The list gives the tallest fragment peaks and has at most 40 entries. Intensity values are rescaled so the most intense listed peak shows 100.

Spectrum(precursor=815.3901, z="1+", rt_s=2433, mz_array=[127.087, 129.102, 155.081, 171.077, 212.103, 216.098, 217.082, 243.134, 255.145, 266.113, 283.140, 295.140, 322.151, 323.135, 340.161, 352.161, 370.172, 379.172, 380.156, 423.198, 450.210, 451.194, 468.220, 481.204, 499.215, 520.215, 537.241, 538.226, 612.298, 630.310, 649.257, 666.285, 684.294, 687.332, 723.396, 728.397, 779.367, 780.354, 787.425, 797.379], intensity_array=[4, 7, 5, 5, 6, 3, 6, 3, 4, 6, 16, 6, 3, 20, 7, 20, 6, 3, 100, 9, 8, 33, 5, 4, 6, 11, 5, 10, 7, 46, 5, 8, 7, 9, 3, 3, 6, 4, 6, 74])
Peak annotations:
ion	m/z
internal GP-CO	127.09
internal GP	155.08
internal GPG	212.10
internal GAS	216.10
internal SE	217.08
y2-H2O+	243.13
a3+	255.15
b3+	283.14
b4-H2O+	322.15
b4-NH3+	323.14
b4+	340.16
internal PGGAS	370.17
b5-H2O+	379.17
b5-NH3+	380.16
b6-H2O+	450.21
b6-NH3+	451.19
b6+	468.22
internal PGGASE	499.22
b7-H2O+	537.24
b7-NH3+	538.23
y7-H2O+	612.30
y7+	630.31
b8-H2O+	666.29
b8+	684.29
y8+	687.33
precursor-H2O+	797.38
Candidate: QGPGGASEL
Probability: 99%
Calculated mass: 814.3821 Da
Precursor error: +0.9 ppm
Share of listed intensity explained: 81%
Backbone bonds with an ion: 6 of 8
Taxon: Homo sapiens
Neutral mass: 814.383 Da
Residues whose order the peaks leave open: G5-A6, S7-E8

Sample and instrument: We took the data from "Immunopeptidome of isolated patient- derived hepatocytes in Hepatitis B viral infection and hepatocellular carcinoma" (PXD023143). The sample under study is from Homo sapiens. The experiment did not involve protease digestion of the sample. For these measurements the instrument was Orbitrap Fusion Lumos and fragmentation was done by HCD.